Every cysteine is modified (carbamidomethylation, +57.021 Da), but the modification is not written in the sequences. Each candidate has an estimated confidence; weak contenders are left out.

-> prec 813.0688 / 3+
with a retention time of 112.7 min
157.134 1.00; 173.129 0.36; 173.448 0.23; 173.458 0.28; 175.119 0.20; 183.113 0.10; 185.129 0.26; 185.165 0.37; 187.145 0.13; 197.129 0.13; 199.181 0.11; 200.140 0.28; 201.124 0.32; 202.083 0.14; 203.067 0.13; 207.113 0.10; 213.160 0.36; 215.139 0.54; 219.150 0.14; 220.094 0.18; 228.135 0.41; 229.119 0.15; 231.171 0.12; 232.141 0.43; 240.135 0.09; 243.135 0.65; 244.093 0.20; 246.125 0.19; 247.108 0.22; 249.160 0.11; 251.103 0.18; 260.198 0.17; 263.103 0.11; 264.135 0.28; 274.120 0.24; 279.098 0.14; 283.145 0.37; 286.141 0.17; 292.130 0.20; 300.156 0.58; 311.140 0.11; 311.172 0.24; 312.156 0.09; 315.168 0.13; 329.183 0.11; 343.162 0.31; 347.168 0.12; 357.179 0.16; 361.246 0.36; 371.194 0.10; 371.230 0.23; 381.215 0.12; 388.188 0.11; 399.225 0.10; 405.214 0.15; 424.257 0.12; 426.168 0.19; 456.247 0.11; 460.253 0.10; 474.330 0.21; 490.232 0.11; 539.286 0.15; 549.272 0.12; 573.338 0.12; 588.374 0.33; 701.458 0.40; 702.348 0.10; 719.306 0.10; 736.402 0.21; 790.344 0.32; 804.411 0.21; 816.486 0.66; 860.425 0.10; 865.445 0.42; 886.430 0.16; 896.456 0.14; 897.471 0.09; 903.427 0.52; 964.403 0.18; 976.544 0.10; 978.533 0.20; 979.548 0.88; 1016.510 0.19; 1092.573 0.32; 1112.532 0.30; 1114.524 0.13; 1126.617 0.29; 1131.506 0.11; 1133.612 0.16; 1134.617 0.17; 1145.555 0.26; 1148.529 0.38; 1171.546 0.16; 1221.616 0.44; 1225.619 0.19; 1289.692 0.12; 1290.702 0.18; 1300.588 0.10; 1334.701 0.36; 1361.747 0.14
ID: AIDNNKTEFDYFYDINLTIK - 0.99
Mods: none; Precursor error: -0.1 ppm; Protein match: Formate--tetrahydrofolate ligase (fhs, Q8RHF4); Protein positions: 414-433; Taxon: Fusobacterium nucleatum; Precursor neutral mass: 2436.185 Da
Peak assignments: [(157.13, "a2"), (185.13, "b2"), (260.20, "y2"), (300.16, "b3"), (311.17, "int. NLT-H2O"), (329.18, "int. NLT"), (343.16, "int. IDN"), (361.25, "y3"), (426.17, "int. FDY"), (456.25, "int. DINL"), (474.33, "y4"), (588.37, "y5"), (701.46, "y6"), (816.49, "y7"), (886.43, "b8"), (979.55, "y8"), (1126.62, "y9"), (1131.51, "b10-NH3"), (1148.53, "b10"), (1289.69, "y10"), (1290.70, "y10+i")]

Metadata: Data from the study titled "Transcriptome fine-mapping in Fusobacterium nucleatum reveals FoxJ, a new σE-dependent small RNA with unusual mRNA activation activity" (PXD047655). Source organism: Fusobacterium nucleatum subsp. nucleatum ATCC 23726. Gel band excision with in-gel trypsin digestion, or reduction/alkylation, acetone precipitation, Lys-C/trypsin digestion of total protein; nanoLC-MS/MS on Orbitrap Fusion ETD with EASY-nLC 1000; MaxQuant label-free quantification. Experimental condition: strain: ATCC 23726; material: cells; genome: NZ_CP028109.1. Cleavage enzyme: trypsin. Data were collected with HCD fragmentation on Orbitrap Fusion.